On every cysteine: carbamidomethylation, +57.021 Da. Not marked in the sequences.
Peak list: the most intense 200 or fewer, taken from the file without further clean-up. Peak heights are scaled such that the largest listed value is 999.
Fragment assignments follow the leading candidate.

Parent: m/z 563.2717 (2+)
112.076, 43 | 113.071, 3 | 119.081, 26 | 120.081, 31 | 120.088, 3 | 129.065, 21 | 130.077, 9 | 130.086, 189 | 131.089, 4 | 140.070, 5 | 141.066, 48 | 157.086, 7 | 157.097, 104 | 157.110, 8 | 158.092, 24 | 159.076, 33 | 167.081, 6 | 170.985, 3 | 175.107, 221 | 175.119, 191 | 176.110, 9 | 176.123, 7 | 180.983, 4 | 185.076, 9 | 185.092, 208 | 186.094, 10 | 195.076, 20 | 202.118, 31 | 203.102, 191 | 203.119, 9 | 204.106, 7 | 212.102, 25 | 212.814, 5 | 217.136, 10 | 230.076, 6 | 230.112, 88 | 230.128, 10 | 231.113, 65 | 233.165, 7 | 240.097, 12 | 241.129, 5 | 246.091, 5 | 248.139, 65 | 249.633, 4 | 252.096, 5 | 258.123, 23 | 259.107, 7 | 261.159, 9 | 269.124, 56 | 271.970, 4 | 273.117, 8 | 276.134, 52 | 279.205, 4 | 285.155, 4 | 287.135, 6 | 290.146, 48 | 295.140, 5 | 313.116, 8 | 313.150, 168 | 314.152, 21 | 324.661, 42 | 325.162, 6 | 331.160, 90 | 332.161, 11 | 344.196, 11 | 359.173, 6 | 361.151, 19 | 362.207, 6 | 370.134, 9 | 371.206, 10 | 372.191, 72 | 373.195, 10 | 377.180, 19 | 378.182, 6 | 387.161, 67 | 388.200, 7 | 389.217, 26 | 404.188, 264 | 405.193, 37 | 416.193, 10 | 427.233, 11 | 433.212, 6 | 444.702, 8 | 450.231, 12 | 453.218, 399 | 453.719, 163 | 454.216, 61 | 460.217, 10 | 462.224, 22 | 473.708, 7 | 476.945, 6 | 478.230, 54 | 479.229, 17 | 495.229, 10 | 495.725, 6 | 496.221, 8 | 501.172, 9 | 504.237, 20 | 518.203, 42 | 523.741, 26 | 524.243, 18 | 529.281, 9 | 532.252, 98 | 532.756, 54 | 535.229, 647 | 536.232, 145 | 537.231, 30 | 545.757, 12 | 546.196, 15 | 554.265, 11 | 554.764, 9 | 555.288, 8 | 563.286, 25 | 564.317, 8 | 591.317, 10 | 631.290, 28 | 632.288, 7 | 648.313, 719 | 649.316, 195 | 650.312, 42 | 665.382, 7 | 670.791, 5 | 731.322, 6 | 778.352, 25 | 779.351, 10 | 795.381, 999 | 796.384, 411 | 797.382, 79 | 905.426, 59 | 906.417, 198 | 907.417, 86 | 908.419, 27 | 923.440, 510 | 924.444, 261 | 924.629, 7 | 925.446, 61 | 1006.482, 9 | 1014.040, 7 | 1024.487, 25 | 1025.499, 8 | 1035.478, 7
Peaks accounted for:
- y1 +R, 175.119
- y2 +D, 290.146
- y3 +N, 404.188
- y4 +M, 535.229
- y5 +L, 648.313
- y5^2, 324.661
- y6 +F, 795.381
- y7 +Q, 923.440
- y7^2, 462.224
- y8 +T, 1024.487
- b2 +TT, 203.102
- b3 +Q, 331.160
- b4 +F, 478.230
- b5 +L, 591.317
- y1-18, 157.110
- y1-17, 158.092
- y2-17, 273.117
- y3-17, 387.161
- y4-17, 518.203
- y5-17, 631.290
- y6-17, 778.352
- y7-18, 905.426
- y7-17, 906.417
- y7-18^2, 453.218
- y8-18, 1006.482
- y8-17^2, 504.237
- b2-18, 185.092
- b3-18, 313.150
- b4-18, 460.217
- a2, 175.107
- a4, 450.231
- prec-18^2, 554.265
- internal TQ-28, 202.118
- internal TQ-18, 212.102
- internal ND, 230.076
- internal TQ, 230.112
- internal FL-28, 233.165
- internal MN, 246.091
- internal QF-28, 248.139
- internal FL, 261.159
- internal QF, 276.134
- internal LMN, 359.173
- internal TQF, 377.180
- internal QFL, 389.217
- imm(F), 120.081
- a2 isotope, 176.110
- y1 isotope, 176.123
- b2-18 isotope, 186.094
- internal TQ-28 isotope, 203.119
- b2 isotope, 204.106
- b3-18 isotope, 314.152
- y5^2 isotope, 325.162
- b3 isotope, 332.161
- internal TQF isotope, 378.182
- y3 isotope, 405.193
- y7-18^2 isotope, 453.719
- b4 isotope, 479.229
- y4 isotope, 536.232
- y4 2nd isotope, 537.231
- prec-18^2 isotope, 554.764
- y5-17 isotope, 632.288
- y5 isotope, 649.316
- y6-17 isotope, 779.351
- y6 isotope, 796.384
- y6 2nd isotope, 797.382
- y7-17 isotope, 907.417
- y7-17 2nd isotope, 908.419
- y7 isotope, 924.444
- y7 2nd isotope, 925.446
- y8 isotope, 1025.499
Possible identities:
  TTQFLMNDR 99%
PTMs: none; Chemical formula: C47H76N14O16S; Calculated monoisotopic mass: 1124.5284 Da; Precursor mass error: +0.4 ppm; Share of listed intensity explained: 84%; Protein match: Protein HEXIM2 (HEXIM2, Q96MH2); Residues: 143-151; Protein's organism: Homo sapiens; Residues the ladder does not order: none

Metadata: Species of origin: Homo sapiens. The peptide ions were fragmented by HCD.